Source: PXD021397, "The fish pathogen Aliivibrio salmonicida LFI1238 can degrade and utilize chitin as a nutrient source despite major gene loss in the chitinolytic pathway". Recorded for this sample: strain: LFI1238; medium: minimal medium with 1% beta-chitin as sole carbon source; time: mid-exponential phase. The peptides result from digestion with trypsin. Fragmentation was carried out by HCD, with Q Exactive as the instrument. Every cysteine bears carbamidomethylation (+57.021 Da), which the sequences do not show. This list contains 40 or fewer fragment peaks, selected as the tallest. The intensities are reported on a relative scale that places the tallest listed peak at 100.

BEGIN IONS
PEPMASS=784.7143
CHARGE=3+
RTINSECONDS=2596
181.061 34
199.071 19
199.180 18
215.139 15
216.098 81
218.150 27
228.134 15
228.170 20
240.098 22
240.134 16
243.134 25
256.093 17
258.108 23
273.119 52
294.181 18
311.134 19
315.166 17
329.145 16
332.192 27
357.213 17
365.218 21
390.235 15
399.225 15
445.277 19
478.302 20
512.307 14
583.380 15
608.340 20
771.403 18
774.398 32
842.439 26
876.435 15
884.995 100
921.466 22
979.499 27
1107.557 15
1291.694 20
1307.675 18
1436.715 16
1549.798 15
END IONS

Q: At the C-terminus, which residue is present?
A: K = lysine.

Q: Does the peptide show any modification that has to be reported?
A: No reportable modification.

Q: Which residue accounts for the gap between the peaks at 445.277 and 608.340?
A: A difference of 163.063 is observed; it matches tyrosine (Y), residue mass 163.063.

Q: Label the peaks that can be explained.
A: y2 at 218.150 | y3 at 332.192 | y4 at 445.277 | y5 at 608.340 | y6 at 771.403 | y7 at 842.439 | y8 at 979.499 | y9 at 1107.557 | y11 at 1307.675 | y12 at 1436.715 | y13 at 1549.798 | y15^2 at 876.435 | b2 at 216.098 | b3 at 273.119 | y3-17 at 315.166 | b2-17 at 199.071 | b3-17 at 256.093 | int LE-28 at 215.139 | int LN at 228.134 | int EQ-18 at 240.098 | int LE at 243.134 | int EQ at 258.108 | int AEQ-18 at 311.134 | int AEQ at 329.145

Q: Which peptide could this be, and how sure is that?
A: SQGAEQAMLESIQHAYYLNAK
Certainty: confident
Another precursor seems to contribute: VKELLPPVAILEKFPATDTAAK/3 at m/z 784.46, with b2 at 228.170 | b3 at 357.213 | y4 at 390.235 | b5 at 583.380 | y8 at 774.398 | y9 at 921.466 | y12 at 1291.694